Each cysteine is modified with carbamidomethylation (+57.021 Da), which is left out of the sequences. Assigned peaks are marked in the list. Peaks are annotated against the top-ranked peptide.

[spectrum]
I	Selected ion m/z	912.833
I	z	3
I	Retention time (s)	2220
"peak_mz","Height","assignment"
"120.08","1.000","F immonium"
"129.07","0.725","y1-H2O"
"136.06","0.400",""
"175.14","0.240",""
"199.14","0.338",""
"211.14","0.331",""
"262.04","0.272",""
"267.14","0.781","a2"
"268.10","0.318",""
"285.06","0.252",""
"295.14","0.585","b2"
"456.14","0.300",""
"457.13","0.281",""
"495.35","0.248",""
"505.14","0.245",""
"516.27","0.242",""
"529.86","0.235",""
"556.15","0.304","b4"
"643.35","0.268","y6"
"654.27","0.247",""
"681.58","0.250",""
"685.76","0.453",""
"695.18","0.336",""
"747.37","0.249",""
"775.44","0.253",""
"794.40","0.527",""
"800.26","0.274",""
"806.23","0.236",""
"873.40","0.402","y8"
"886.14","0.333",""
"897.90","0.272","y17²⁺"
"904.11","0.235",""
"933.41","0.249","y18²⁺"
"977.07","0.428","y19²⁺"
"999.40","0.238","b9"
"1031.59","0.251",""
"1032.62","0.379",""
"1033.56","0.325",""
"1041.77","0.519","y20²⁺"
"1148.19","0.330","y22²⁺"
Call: FFFNVESAGALKPENIVVMGVQVLK, probability 0.90
Modified residues: none | Chemical formula: C128H202N30O34S | Calculated mass: 2735.4720 Da | Cleavages seen: 10 of 24 | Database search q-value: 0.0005 | Protein match: DNA-directed RNA polymerase II subunit RPB3 (Polr2C, O97183) | Protein positions: 230-254 | Species: Drosophila melanogaster | Precursor neutral mass: 2735.477 Da

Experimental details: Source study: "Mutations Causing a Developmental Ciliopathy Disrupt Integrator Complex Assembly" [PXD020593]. Species listed for the study: Drosophila melanogaster and Homo sapiens. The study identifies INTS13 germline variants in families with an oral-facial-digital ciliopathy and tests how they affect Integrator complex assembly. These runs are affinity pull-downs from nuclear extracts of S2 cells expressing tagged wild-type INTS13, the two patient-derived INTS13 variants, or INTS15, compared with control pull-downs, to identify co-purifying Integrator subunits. Sample conditions: strain: S2. The digestion used trypsin. Acquisition instrument: Orbitrap Fusion. Fragment tolerance: 0.5 m/z.